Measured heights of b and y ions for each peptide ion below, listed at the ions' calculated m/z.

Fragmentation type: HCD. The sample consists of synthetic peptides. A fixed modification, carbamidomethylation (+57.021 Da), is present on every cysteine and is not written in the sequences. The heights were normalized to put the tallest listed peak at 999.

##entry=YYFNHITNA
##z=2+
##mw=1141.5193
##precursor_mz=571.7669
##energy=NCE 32
204.10:500 <y2>
305.15:200 <y3>
327.13:749 <b2>
555.29:400 <y5>
669.33:200 <y6>
725.30:749 <b5>
816.40:999 <y7>
838.39:350 <b6>
939.44:300 <b7>
979.46:400 <y8>
END

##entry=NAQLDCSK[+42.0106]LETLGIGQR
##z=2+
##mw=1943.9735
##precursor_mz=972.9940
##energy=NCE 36
175.12:420 <y1>
186.09:370 <b2>
314.15:999 <b3>
360.20:609 <y3>
530.30:829 <y5>
643.39:160 <y6>
744.44:849 <y7>
873.48:599 <y8>
986.56:709 <y9>
1156.67:460 <y10>
1243.70:480 <y11>
1403.73:569 <y12>
1518.76:749 <y13>
1631.84:320 <y14>
END

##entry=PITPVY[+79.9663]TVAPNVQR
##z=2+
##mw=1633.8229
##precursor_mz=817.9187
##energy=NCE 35
175.12:160 <y1>
211.14:649 <b2>
303.18:80 <y2>
312.19:380 <b3>
402.25:60 <y3>
516.29:40 <y4>
613.34:999 <y5>
613.80:20 <y10^2>
662.33:549 <y11^2>
684.38:709 <y6>
712.85:70 <y12^2>
783.45:340 <y7>
884.49:519 <y8>
1127.52:749 <y9>
1226.59:200 <y10>
1323.65:779 <y11>
1424.69:120 <y12>
END

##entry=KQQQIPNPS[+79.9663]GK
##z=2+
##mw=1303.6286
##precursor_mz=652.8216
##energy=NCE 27
147.11:80 <y1>
204.13:210 <y2>
257.16:150 <b2>
385.22:90 <b3>
468.19:270 <y4>
513.28:110 <b4>
579.77:110 <b10^2>
588.77:60 <y10^2>
626.36:999 <b5>
679.28:899 <y6>
792.37:100 <y7>
837.46:969 <b7>
END

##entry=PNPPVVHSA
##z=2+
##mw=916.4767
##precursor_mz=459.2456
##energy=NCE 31
177.09:60 <y2>
212.10:749 <b2>
305.17:110 <y6^2>
314.15:260 <y3>
353.70:400 <y7^2>
371.21:50 <b7^2>
413.21:90 <y4>
512.28:40 <y5>
604.35:60 <b6>
609.34:350 <y6>
706.39:999 <y7>
820.43:60 <y8>
END

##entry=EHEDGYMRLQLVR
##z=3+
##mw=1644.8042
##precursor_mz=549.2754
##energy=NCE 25
175.12:40 <y1>
267.11:210 <b2>
392.76:20 <y6^2>
396.15:50 <b3>
458.28:30 <y7^2>
511.18:20 <b4>
515.33:10 <y4>
539.81:40 <y8^2>
568.32:260 <y9^2>
625.84:360 <y10^2>
628.41:20 <y5>
686.82:20 <b11^2>
690.36:999 <y11^2>
758.89:20 <y12^2>
END

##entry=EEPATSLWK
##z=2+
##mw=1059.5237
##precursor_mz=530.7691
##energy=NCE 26
147.11:30 <y1>
259.09:100 <b2>
333.19:40 <y2>
401.73:999 <y7^2>
446.28:20 <y3>
533.31:70 <y4>
634.36:110 <y5>
705.39:70 <y6>
802.45:390 <y7>
END

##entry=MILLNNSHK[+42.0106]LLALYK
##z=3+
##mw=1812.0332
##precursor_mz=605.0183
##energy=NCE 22
245.13:160 <b2>
358.22:40 <b3>
614.86:10 <y10^2>
671.88:100 <y11^2>
728.42:220 <y12^2>
784.96:999 <y13^2>
841.50:140 <y14^2>
END

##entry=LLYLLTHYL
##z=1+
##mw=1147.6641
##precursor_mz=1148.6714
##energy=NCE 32
227.18:519 <b2>
295.17:160 <y2>
390.24:999 <b3>
432.22:699 <y3>
503.32:440 <b4>
533.27:300 <y4>
616.41:120 <b5>
646.36:140 <y5>
717.45:110 <b6>
854.51:170 <b7>
1017.58:250 <b8>
END

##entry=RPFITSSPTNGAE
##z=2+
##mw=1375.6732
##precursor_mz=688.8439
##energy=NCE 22
148.06:190 <y1>
219.10:130 <y2>
254.16:40 <b2>
276.12:110 <y3>
390.16:80 <y4>
401.23:20 <b3>
494.27:20 <b9^2>
514.31:170 <b4>
551.29:90 <b10^2>
579.80:999 <b11^2>
588.26:330 <y6>
615.32:709 <b12^2>
675.29:70 <y7>
702.39:90 <b6>
762.33:20 <y8>
789.43:390 <b7>
863.37:40 <y9>
987.53:140 <b9>
1101.57:160 <b10>
1158.59:90 <b11>
1229.63:50 <b12>
END

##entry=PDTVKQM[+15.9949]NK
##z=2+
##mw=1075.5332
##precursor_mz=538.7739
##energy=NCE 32
147.11:490 <y1>
213.09:999 <b2>
261.16:220 <y2>
314.13:729 <b3>
408.19:210 <y3>
413.20:230 <b4>
432.73:480 <y7^2>
490.25:470 <y8^2>
536.25:380 <y4>
541.30:160 <b5>
664.34:839 <y5>
763.41:300 <y6>
864.46:719 <y7>
979.49:519 <y8>
END